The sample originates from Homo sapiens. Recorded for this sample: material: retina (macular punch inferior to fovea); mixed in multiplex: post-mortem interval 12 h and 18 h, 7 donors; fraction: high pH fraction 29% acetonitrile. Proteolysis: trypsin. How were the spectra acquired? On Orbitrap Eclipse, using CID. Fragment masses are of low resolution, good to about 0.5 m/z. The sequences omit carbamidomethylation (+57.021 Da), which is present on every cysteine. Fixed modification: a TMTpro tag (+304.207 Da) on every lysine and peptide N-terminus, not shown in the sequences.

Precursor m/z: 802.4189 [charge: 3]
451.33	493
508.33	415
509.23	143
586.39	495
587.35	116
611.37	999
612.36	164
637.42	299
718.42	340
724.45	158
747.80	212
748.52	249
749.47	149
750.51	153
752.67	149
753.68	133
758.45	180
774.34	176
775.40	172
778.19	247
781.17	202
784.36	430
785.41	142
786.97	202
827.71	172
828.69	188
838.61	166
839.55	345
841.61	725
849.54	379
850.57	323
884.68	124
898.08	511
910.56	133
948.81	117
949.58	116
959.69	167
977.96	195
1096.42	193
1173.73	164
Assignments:
* 451.33 = y1 +K
* 611.37 = y2 +C
* 724.45 = y3 +I
* 839.55 = y4 +D
* 910.56 = y12++
* 586.39 = b3 +PAL
* 959.69 = b6 +PYL
* 1173.73 = b8 +DV
* 718.42 = b10++ +DM(ox)
* 784.36 = b11++ +M
* 841.61 = b12++ +D
* 898.08 = b13++ +I
* 977.96 = b14++ +C
* 612.36 = y2 13C
Proposed sequence: PALPYLDVDM(ox)MDICK 0.80 / PALPYLDVDMM(ox)DICK 0.20
Same sequence; the site is what is uncertain.
Source protein: COP9 signalosome complex subunit 3 (COPS3, Q9UNS2) | Species: Homo sapiens